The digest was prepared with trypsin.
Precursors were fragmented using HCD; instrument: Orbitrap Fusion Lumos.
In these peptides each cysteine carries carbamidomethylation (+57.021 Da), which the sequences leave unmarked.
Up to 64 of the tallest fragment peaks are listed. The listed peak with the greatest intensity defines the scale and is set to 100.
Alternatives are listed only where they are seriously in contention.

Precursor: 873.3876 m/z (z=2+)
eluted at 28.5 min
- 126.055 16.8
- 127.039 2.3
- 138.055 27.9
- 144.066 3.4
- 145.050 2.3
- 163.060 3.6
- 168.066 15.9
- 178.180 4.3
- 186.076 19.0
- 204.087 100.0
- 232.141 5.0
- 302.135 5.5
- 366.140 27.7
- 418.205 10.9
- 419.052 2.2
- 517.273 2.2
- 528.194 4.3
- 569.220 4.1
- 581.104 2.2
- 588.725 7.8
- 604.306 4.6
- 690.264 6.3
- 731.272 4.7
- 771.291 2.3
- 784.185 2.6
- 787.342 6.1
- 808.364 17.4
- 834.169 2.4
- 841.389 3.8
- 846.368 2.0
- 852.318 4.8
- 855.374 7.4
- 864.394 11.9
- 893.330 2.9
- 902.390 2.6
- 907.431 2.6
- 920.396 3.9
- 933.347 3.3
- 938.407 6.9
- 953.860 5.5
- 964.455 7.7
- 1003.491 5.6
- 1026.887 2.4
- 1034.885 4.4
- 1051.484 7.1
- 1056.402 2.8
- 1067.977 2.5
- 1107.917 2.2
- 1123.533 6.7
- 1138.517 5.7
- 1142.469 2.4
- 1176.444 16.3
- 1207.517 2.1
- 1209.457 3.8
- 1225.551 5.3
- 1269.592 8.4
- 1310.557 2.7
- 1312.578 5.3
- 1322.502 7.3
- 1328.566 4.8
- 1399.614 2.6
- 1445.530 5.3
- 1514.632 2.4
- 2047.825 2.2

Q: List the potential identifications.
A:
#1 ATSSSSSSSGVGM[Oxidation]SVGQ[Deamidated]GR (high)

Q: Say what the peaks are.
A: {"y2": 232.141, "y4": 418.205, "y5": 517.273, "y6": 604.306, "y17²⁺": 787.342, "y8": 808.364, "precursor-CH4SO²⁺": 841.389, "y9": 907.431, "b11-H2O": 920.396, "b11": 938.407, "y10": 964.455, "y11": 1051.484, "y12": 1138.517, "b13": 1142.469, "y13": 1225.551, "b15-H2O": 1310.557, "y14": 1312.578, "b15": 1328.566, "y15": 1399.614, "b17": 1514.632}

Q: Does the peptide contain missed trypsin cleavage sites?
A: Missed cleavages: none.

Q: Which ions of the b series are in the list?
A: b11, b13, b15 and b17.